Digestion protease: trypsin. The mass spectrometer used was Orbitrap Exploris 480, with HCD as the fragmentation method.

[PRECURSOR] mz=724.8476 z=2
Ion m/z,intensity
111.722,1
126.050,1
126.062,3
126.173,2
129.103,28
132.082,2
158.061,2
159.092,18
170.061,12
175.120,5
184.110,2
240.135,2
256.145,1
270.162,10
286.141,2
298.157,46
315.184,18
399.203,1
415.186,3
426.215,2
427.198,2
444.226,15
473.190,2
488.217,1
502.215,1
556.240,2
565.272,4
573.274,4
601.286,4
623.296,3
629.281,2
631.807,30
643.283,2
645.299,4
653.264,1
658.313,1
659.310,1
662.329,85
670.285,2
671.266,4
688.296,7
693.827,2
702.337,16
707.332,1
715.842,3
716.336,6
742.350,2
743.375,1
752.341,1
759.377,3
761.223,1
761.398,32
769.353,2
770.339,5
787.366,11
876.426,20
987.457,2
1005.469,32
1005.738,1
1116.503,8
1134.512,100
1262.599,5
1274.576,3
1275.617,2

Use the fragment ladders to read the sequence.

Precursor: m/z 724.8476; charge: 2+; neutral mass: 1447.681 Da.

y series read C-terminus first; origin at water plus a proton (19.018):
y1 175.120: +156.102 = R
y 565.272: +390.152 = an unassigned stretch
y 662.329: +97.057 = P
y 761.398: +99.069 = V
y 876.426: +115.028 = D
y 1005.469: +129.043 = E
y 1134.512: +129.043 = E
y 1262.599: +128.087 = K
Step from the final y ion to the whole peptide (MH+): 186.09 = W

b fragments, read from the N-terminus, starting with one proton (1.007):
b2 315.184: +314.177 = possibly K + W
b3 444.226: +129.042 = E
b4 573.274: +129.048 = E
b5 688.296: +115.022 = D
b6 787.366: +99.070 = V
b 1274.576: +487.210 = an unassigned stretch
From the last b ion up to MH+ less water: 156.10 = R

Combined: WKEEDVP[390.152 Da]R. These steps give only the mass of each gap.

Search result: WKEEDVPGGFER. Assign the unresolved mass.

The gap of 390.152 is GGFE, calculated 390.154.
Its calculated mass is 1447.673 Da, and the precursor gives 1447.681.

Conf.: 99%
What each peak is:
175.120  y1 +R
565.272  y5
662.329  y6 +P
761.398  y7 +V
876.426  y8 +D
1005.469  y9 +E
1134.512  y10 +E
1262.599  y11 +K
631.807  y11^2
315.184  b2 +WK
444.226  b3 +E
573.274  b4 +E
688.296  b5 +D
787.366  b6 +V
1274.576  b11
645.299  y6-17
987.457  y9-18
1116.503  y10-18
623.296  y11-17^2
298.157  b2-17
426.215  b3-18
427.198  b3-17
556.240  b4-17
670.285  b5-18
671.266  b5-17
769.353  b6-18
770.339  b6-17
629.281  b11-17^2
715.842  parent-18^2
716.336  parent-17^2
473.190  int(EEDV)
488.217  int(PGGFE)
502.215  int(KEED)
159.092  imm. W